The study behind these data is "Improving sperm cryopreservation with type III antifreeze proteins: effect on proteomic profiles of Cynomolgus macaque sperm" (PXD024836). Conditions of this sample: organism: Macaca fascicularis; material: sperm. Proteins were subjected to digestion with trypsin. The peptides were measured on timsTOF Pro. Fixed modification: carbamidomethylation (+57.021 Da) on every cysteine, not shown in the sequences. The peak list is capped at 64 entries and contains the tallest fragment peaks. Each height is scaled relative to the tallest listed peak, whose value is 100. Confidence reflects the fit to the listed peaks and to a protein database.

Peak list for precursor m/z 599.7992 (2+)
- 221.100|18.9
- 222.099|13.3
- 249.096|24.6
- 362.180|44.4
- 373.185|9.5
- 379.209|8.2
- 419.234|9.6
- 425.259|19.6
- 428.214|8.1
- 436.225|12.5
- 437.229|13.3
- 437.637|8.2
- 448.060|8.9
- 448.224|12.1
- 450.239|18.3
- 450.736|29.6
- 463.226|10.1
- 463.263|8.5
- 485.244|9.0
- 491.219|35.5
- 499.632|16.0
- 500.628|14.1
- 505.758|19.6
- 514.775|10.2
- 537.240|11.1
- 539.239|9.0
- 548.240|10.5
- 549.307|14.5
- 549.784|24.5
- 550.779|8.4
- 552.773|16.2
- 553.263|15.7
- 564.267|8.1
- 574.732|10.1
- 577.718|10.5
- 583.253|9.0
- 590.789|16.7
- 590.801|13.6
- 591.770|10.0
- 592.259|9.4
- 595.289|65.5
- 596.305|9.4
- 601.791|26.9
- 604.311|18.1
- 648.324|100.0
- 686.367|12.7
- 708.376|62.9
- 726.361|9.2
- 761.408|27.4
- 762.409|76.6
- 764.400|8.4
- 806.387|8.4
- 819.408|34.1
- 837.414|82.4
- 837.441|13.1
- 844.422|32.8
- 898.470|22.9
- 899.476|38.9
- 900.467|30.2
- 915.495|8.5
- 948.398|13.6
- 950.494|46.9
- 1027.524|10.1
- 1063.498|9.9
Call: [Glu->pyro-Glu]-EHLELFWSR (prob. 65%)
Measured neutral mass: 1197.584 Da
Assignments: 448.224 [y3], 595.289 [y4], 708.376 [y5], 837.414 [y6], 950.494 [y7], 249.096 [b2], 362.180 [b3], 491.219 [b4], 604.311 [b5], 819.408 [y6-H2O], 221.100 [a2], 463.226 [a4], 590.801 [parent-H2O++]